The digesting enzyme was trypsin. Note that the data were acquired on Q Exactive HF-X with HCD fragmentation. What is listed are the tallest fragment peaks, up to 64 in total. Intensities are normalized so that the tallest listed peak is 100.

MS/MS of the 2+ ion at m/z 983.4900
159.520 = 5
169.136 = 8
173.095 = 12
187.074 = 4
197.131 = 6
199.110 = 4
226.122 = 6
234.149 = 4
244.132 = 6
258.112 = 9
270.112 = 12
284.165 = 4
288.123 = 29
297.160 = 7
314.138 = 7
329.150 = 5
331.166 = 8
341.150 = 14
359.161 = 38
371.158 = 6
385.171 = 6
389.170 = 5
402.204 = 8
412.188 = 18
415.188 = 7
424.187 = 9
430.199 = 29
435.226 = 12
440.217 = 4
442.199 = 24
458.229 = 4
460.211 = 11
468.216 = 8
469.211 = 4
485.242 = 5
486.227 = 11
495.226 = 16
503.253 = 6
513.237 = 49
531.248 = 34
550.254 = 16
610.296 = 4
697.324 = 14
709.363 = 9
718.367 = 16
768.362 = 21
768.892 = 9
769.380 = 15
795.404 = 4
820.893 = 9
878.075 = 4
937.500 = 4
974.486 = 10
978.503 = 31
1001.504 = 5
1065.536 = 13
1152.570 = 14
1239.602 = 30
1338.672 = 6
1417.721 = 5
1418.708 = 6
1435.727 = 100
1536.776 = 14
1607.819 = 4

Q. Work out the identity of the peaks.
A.
234.15: y2
435.23: y4
550.25: y5
697.32: y6
768.36: y7
978.50: y9
1065.54: y10
1152.57: y11
1239.60: y12
1338.67: y13
1435.73: y14
718.37: y14++
1536.78: y15
768.89: y15++
1607.82: y16
173.10: b2
288.12: b3
359.16: b4
430.20: b5
531.25: b6
331.17: y3-NH3
1417.72: y14-H2O
1418.71: y14-NH3
795.40: y16-H2O++
270.11: b3-H2O
341.15: b4-H2O
412.19: b5-H2O
513.24: b6-H2O
610.30: b7-H2O
709.36: b8-H2O
402.20: a5
503.25: a6
974.49: p-H2O++
169.14: int PV-CO
187.07: int DA
197.13: int PV
199.11: int TP
226.12: int AAT-H2O
244.13: int AAT
258.11: int DAA
284.17: int PVS
458.23: int PVSSS

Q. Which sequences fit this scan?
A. ATDAATPVSSSPIAFDSNSK
Match confidence: firm, 99%

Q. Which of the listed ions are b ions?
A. b2, b3, b4, b5 and b6.

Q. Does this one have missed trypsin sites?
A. None.

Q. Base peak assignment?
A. The ion y14 gives the peak at m/z 1435.727; it corresponds to the last 14 residues (PVSSSPIAFDSNSK), charge 1+.

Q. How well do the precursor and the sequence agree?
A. Error +16.6 ppm vs. calculated m/z 983.4736.